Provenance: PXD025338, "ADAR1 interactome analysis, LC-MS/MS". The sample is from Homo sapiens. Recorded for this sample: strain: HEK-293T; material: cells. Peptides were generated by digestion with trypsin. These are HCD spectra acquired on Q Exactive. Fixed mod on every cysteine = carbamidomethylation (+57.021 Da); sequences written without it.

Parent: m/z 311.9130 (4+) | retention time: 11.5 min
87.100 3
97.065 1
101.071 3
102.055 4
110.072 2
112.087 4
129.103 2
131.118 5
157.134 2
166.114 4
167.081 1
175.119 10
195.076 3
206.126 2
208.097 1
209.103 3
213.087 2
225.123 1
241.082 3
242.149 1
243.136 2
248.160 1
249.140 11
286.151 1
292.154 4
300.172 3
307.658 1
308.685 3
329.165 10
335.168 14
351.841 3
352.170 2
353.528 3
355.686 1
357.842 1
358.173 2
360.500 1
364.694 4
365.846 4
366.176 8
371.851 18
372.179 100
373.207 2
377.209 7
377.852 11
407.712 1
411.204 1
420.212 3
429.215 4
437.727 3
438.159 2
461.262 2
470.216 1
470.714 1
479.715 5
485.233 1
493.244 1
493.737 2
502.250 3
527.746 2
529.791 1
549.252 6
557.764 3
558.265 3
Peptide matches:
#1 LQEEERERR - high, 98%
Formula: C49H85N19O19; Precursor error: -3.2 ppm; Backbone bonds with an ion: 7 of 8; Protein match: Small ribosomal subunit protein eS17 (RPS17, P08708); Residues: 73-81; Species: Homo sapiens; Precursor neutral mass: 1243.623 Da; Order not shown by the fragments: R6-E7
What each peak is: 335.168 is y7+++, 377.852 is y8+++, 249.140 is y5+++, 175.119 is y1, 429.215 is y6-NH3++, 102.055 is E immonium, 166.114 is y2++, 112.087 is R-NH3 immonium, 364.694 is y5-NH3++, 292.154 is y6+++, 300.172 is y4-NH3++, 558.265 is y8-NH3++ isotope, 557.764 is y8-NH3++, 502.250 is y7++, 437.727 is y6++, 308.685 is y4++, 101.071 is Q immonium, 493.737 is y7-NH3++, 206.126 is y4+++, 373.207 is y5++, 242.149 is b2, 493.244 is y7-H2O++, 225.123 is b2-NH3, 307.658 is p-NH3++++